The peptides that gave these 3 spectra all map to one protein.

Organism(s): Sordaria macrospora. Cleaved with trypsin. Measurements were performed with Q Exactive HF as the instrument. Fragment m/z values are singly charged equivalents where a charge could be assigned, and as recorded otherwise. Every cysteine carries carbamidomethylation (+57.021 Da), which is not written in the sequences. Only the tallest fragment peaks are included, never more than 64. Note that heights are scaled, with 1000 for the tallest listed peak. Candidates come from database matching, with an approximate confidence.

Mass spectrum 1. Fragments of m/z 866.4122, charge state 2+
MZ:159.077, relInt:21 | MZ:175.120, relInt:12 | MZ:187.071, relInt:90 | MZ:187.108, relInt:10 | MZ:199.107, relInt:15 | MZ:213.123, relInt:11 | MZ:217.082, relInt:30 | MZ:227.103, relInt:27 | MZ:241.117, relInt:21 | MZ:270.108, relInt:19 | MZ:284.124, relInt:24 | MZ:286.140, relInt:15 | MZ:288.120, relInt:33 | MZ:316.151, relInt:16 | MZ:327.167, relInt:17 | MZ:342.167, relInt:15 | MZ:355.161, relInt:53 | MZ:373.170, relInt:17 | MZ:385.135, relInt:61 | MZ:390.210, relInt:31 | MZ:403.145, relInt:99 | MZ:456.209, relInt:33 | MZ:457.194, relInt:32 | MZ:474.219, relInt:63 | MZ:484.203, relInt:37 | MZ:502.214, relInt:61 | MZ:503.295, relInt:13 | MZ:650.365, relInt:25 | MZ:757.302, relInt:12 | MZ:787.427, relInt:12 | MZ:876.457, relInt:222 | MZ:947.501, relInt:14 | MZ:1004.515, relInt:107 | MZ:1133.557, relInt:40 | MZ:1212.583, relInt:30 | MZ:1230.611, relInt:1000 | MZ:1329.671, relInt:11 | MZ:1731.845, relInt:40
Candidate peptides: {"GETDVPEGAPEFISQR": "confident"}
Fragment ions: 159.077: a2, 175.120: y1, 187.071: b2, 199.107: internal-PE-CO, 217.082: internal-TD, 227.103: internal-PE, 270.108: b3-H2O, 284.124: internal-PEG, 288.120: b3, 316.151: internal-TDV, 355.161: internal-PEGA, 385.135: b4-H2O, 390.210: y3, 403.145: b4, 474.219: a5, 484.203: b5-H2O, 502.214: b5, 503.295: y4, 650.365: y5, 876.457: y7, 947.501: y8, 1004.515: y9, 1133.557: y10, 1230.611: y11, 1329.671: y12

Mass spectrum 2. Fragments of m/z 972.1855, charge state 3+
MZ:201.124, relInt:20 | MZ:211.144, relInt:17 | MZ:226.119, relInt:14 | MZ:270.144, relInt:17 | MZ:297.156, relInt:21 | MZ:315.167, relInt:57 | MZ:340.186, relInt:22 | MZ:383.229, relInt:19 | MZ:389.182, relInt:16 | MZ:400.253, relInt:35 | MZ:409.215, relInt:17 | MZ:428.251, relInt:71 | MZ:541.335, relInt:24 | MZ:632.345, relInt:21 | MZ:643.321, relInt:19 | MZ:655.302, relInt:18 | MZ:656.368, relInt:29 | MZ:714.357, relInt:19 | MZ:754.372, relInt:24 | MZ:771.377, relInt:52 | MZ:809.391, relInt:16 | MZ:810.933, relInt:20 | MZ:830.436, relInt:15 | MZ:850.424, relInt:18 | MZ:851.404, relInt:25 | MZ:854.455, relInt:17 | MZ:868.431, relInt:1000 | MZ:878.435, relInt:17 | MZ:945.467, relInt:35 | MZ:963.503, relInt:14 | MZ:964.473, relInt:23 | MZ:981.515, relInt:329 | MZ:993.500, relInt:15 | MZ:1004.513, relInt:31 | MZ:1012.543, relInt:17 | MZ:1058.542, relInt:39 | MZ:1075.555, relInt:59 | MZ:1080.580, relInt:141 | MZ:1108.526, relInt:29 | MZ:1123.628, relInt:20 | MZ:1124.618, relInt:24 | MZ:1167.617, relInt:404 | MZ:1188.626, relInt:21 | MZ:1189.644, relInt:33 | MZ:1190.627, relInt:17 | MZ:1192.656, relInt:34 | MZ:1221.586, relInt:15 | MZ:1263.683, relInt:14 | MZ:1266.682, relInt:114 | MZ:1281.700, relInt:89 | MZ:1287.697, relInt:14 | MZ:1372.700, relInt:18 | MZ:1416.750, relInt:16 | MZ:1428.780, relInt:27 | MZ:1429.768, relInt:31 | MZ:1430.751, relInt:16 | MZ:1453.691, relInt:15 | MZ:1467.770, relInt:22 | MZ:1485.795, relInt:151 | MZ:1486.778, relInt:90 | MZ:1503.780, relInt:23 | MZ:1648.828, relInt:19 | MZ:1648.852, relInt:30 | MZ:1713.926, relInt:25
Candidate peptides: {"ISNILDKPLESAFGYVSVLPGAFSAYR": "confident"}
Fragment ions: 201.124: b2, 211.144: internal-PL, 226.119: internal-PGA, 297.156: b3-H2O, 315.167: b3, 340.186: internal-PLE, 400.253: a4, 409.215: y3, 428.251: b4, 541.335: b5, 632.345: b12-H2O(2+), 643.321: y5, 656.368: b6, 714.357: y6, 771.377: y7, 850.424: y8-H2O, 851.404: y8-NH3, 868.431: y8, 963.503: y9-H2O, 981.515: y9, 1080.580: y10, 1123.628: b10, 1167.617: y11, 1192.656: b11-H2O, 1263.683: b12-H2O, 1266.682: y12, 1281.700: b12, 1428.780: b13, 1467.770: b14-H2O, 1485.795: b14, 1486.778: y14, 1648.852: b15

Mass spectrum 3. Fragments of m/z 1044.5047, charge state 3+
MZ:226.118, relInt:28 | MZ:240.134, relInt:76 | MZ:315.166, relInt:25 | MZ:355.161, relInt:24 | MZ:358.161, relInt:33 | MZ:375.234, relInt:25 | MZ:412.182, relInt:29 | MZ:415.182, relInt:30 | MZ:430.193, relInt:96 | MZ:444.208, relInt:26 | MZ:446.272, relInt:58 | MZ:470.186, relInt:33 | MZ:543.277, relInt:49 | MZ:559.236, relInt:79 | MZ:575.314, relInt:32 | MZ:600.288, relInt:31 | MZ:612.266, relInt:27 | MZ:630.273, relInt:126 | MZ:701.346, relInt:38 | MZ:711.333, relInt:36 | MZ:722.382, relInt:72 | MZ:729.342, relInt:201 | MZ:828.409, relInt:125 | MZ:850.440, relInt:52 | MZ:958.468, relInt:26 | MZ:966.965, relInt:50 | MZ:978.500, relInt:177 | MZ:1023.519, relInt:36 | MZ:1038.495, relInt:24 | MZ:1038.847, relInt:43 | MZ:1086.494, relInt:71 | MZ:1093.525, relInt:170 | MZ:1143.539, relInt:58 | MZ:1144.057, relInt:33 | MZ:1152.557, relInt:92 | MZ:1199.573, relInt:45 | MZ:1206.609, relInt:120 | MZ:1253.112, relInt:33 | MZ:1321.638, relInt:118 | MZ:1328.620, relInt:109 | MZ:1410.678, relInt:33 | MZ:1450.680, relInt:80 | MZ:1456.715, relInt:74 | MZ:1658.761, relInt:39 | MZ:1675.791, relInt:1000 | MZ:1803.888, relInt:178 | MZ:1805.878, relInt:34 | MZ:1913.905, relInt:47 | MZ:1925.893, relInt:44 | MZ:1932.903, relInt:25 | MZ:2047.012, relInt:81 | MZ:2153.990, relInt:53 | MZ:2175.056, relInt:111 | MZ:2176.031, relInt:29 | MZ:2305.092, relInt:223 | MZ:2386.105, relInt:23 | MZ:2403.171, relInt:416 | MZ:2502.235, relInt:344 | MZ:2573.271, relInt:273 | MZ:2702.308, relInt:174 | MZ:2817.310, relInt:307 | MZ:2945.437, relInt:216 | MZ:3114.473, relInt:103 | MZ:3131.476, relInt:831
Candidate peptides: {"GEKDEAVVEEIEKPQEDIDQQFEATVR": "confident"}
Fragment ions: 226.118: internal-PQ, 315.166: b3, 355.161: internal-PQE, 358.161: internal-VEE, 375.234: y3, 412.182: b4-H2O, 415.182: internal-DEAV, 430.193: b4, 444.208: internal-KDEA, 446.272: y4, 470.186: internal-PQED, 559.236: b5, 575.314: y5, 600.288: b11(2+), 612.266: b6-H2O, 630.273: b6, 701.346: a7, 711.333: b7-H2O, 722.382: y6, 729.342: b7, 828.409: b8, 850.440: y7, 966.965: y16(2+), 978.500: y8, 1038.495: p-H2O(3+), 1086.494: b10, 1093.525: y9, 1143.539: y19-H2O(2+), 1152.557: y19(2+), 1199.573: b11, 1206.609: y10, 1321.638: y11, 1328.620: b12, 1450.680: y12, 1456.715: b13, 1658.761: y14-NH3, 1675.791: y14, 1803.888: y15, 1925.893: b17, 2153.990: b19, 2175.056: y18, 2403.171: y20, 2502.235: y21, 2573.271: y22, 2702.308: y23, 2945.437: y25

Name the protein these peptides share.
Chitin synthase (SMACR_03109, A0A8S8ZZ70).

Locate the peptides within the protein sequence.
ISNILDKPLESAFGYVSVLPGAFSAYR (430-456), GETDVPEGAPEFISQR (524-539), GEKDEAVVEEIEKPQEDIDQQFEATVR (792-818).

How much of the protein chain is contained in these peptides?
70 of the 917 residues, or 8%.